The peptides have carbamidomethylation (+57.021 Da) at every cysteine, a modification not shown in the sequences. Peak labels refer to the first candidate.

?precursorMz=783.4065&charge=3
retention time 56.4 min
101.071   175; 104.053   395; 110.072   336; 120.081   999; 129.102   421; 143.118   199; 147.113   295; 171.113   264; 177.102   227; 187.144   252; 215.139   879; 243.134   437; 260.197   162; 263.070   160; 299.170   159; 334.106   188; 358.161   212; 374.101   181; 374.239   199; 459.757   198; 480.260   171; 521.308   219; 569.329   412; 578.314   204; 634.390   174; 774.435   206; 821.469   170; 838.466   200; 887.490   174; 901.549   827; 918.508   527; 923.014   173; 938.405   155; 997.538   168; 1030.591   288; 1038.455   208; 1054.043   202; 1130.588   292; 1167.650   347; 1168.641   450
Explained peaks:
147.11  y1
260.20  y2
374.24  y3
521.31  y4
634.39  y5
901.55  y8
1030.59  y9
1167.65  y10
821.47  y14^2+
243.13  b2
358.16  b3
129.10  y1-H2O
215.14  a2
143.12  int(AV-CO)
171.11  int(AV)
104.05  immonium M
110.07  immonium H
120.08  immonium F
Hits:
* IEDMAM[Oxidation]LTFLHEPAVLFNLK (prob. 0.60)
* IEDM[Oxidation]AMLTFLHEPAVLFNLK (prob. 0.35)
The fragments leave the site open.
Protein: Myosin-6 (MYH6, P13533)
Position in protein: 87-106
Organism: Homo sapiens

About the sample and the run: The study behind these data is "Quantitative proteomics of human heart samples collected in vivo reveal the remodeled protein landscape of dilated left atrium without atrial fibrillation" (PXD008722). This sample is of Homo sapiens origin. Experimental condition: material: right atrium biopsy; clinical group: mitral valve regurgitation; fraction: 5. The protein sample was treated with trypsin for digestion. Run on Q Exactive, fragmented with HCD.